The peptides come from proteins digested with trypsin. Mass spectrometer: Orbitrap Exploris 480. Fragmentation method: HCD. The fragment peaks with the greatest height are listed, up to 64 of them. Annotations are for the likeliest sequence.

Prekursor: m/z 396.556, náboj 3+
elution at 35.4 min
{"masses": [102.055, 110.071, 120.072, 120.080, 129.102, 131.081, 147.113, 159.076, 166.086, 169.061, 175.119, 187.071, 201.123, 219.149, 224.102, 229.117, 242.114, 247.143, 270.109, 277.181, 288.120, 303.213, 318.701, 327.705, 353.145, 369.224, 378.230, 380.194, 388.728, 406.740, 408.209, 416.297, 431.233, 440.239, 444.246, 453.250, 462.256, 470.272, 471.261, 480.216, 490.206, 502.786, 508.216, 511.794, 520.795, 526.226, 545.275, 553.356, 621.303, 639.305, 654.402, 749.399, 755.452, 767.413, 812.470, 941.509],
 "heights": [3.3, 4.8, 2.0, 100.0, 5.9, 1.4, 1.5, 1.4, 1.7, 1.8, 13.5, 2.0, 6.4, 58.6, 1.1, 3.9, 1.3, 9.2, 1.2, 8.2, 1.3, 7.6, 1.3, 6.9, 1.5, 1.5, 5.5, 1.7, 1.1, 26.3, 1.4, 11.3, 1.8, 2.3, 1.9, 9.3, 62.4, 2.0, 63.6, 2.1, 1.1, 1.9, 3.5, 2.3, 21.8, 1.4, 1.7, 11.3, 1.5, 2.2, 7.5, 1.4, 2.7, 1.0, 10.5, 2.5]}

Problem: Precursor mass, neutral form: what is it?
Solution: 1186.646 Da, i.e. (m/z − 1.00728) × 3.

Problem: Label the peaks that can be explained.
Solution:
* 175.119 = y1
* 303.213 = y2
* 416.297 = y3
* 553.356 = y4
* 277.181 = y4 2+
* 654.402 = y5
* 327.705 = y5 2+
* 755.452 = y6
* 378.230 = y6 2+
* 812.470 = y7
* 406.740 = y7 2+
* 941.509 = y8
* 471.261 = y8 2+
* 520.795 = y9 2+
* 247.143 = b2
* 318.701 = y5-H2O 2+
* 369.224 = y6-H2O 2+
* 462.256 = y8-H2O 2+
* 511.794 = y9-H2O 2+
* 219.149 = a2
* 131.081 = int GT-CO
* 159.076 = int GT
* 169.061 = int EG-H2O
* 187.071 = int EG
* 201.123 = int VE-CO
* 229.117 = int VE
* 270.109 = int EGT-H2O
* 288.120 = int EGT
* 102.055 = immonium E
* 110.071 = immonium H
* 120.080 = immonium F

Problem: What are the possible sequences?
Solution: FVEGTTHLKR (secure, 99%)

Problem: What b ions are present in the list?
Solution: b2.